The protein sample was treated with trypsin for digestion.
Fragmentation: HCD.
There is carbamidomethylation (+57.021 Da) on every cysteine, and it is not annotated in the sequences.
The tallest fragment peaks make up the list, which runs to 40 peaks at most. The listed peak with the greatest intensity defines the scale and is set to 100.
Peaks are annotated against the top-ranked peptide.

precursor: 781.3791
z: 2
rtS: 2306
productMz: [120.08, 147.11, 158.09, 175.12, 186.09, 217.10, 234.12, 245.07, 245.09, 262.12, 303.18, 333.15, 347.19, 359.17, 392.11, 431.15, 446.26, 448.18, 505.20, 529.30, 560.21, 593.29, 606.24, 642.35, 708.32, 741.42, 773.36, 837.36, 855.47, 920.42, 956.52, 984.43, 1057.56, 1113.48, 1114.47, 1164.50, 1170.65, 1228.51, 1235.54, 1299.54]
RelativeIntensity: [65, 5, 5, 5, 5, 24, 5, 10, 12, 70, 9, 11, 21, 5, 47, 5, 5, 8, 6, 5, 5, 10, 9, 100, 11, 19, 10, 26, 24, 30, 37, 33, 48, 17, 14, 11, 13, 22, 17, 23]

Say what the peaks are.
158.09 is y1-NH3; 175.12 is y1; 245.07 is b2; 303.18 is y2; 392.11 is b3; 505.20 is b4; 606.24 is b5; 642.35 is y5; 741.42 is y6; 855.47 is y7; 956.52 is y8; 1057.56 is y9; 1170.65 is y10

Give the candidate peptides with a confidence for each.
DEM[+15.9949]LTTNVPEIQR
Confidence: 99%